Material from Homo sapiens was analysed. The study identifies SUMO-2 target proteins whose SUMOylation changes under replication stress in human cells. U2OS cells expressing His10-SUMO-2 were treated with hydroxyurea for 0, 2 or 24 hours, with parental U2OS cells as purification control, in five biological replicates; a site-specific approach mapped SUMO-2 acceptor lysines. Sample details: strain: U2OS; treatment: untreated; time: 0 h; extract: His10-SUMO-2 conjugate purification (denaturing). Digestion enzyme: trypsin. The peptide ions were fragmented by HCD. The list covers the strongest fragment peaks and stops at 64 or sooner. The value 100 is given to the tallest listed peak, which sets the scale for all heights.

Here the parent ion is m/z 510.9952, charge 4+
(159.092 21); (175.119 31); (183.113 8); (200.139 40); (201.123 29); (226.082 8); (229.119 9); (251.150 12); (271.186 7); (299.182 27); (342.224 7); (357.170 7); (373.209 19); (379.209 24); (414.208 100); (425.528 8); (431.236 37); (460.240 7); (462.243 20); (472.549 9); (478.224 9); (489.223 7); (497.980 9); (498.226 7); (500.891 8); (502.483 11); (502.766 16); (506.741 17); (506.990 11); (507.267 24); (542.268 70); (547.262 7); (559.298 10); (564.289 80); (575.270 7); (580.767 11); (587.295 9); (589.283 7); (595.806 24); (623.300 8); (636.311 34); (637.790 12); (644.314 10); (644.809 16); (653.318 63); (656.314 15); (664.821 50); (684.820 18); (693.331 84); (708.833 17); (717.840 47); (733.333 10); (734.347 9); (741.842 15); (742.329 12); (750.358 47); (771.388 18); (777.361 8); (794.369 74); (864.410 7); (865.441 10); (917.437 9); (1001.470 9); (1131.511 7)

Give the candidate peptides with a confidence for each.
{"RAADQNGGGGRHNWGQGFR": "99%"}

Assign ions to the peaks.
414.208 [b4], 693.331 [y13(2+)], 564.289 [y5], 542.268 [b5], 664.821 [y12(2+)], 636.311 [y11(2+)], 175.119 [y1], 299.182 [b3], 507.267 [y4], 379.209 [y3], 159.092 [immonium W], 684.820 [y13-NH3(2+)], 506.741 [precursor-NH3(4+)], 656.314 [b6], 741.842 [y14-NH3(2+)], 637.790 [b13-NH3(2+)], 506.990 [precursor-NH3(4+) isotope], 580.767 [b12-NH3(2+)], 1001.470 [y8], 547.262 [y5-NH3], 864.410 [y7], 357.170 [b7(2+)], 589.283 [b12(2+)], 271.186 [a3]

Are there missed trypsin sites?
The chain stayed uncut after R1 and R11, which makes 2.

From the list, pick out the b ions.
b3, b4, b5, b6, b7 and b12.